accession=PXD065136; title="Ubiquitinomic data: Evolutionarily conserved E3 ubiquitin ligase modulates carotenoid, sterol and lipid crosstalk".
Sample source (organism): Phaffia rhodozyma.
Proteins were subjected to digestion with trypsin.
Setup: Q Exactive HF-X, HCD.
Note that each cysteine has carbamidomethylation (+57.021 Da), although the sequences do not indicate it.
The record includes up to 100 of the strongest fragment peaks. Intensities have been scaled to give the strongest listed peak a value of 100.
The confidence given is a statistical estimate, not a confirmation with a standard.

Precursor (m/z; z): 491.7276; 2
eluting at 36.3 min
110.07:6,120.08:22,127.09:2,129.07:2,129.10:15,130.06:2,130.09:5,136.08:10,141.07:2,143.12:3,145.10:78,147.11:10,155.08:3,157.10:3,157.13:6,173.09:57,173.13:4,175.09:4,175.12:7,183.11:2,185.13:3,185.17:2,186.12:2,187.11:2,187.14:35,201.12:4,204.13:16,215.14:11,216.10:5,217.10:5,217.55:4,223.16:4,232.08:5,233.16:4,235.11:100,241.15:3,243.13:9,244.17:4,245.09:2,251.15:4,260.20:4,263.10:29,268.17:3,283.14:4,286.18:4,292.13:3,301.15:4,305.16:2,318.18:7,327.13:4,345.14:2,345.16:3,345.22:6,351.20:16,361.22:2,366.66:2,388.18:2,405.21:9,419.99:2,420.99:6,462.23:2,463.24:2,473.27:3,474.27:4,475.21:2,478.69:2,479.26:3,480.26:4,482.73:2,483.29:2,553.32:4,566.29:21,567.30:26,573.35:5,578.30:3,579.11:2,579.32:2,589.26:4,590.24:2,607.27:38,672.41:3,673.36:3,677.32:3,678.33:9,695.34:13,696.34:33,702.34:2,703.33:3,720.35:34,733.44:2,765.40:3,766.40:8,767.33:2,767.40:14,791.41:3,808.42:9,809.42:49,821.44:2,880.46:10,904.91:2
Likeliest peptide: DFLDSSNGK [high, 99%]
Chemical formula: C41H63N11O17 | Error: +0.3 ppm | Share of listed intensity explained: 34% | Backbone bonds with an ion: 6 of 8 | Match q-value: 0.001 | Protein's organism: Phaffia rhodozyma | Precursor neutral mass: 981.441 Da | Order not fixed by the main ion series: D1-F2, D4-S5
Peak annotations: {"y1+": 147.11, "y2+": 204.13, "y3+": 318.18, "y4+": 405.21, "y6+": 607.27, "y7+": 720.35, "b2+": 263.10, "y1-H2O+": 129.10, "y1-NH3+": 130.09, "y2-H2O+": 186.12, "y2-NH3+": 187.11, "y3-NH3+": 301.15, "y4-NH3+": 388.18, "y5-NH3+": 475.21, "y6-H2O+": 589.26, "y6-NH3+": 590.24, "y7-H2O+": 702.34, "y7-NH3+": 703.33, "b2-H2O+": 245.09, "a2+": 235.11, "prec-H2O++": 482.73, "immonium F": 120.08}
Another precursor seems to contribute: TALESQFGK, 2+, precursor 490.76. Ions: b2+ 173.09, b3+ 286.18, y3+ 351.20, y4+ 479.26, y5+ 566.29, y6+ 695.34, y7+ 808.42